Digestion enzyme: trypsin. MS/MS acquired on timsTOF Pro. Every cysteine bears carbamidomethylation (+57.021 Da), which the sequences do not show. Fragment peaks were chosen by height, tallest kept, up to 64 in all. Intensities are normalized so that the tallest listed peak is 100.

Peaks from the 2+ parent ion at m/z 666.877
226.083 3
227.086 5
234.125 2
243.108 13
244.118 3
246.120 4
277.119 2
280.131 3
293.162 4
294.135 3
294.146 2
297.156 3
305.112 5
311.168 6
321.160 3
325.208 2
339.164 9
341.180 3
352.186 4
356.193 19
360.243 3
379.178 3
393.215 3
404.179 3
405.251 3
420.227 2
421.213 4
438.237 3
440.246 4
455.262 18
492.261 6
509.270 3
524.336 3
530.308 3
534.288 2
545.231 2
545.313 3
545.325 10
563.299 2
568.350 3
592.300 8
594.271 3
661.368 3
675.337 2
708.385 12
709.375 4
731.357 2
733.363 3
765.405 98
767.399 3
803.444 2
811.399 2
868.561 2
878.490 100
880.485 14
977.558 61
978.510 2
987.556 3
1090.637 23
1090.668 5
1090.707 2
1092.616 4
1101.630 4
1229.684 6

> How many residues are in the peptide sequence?
Residue count: 11.

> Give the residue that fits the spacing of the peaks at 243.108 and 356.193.
Gap: 113.085 | Match: leucine or isoleucine (L/I) | Residue mass: 113.084

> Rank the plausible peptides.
{"NQLVLGYWAIR": "fairly high, 90%", "NQLVLGYWALR": "very low, 10%"}
The sequence fits with Ile and with Leu.

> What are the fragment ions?
545.325 y4, 708.385 y5 +Y, 765.405 y6 +G, 878.490 y7 +L, 977.558 y8 +V, 1090.637 y9 +L, 243.108 b2 +NQ, 356.193 b3 +L, 455.262 b4 +V, 568.350 b5 +L, 226.083 b2-NH3, 339.164 b3-NH3, 438.237 b4-NH3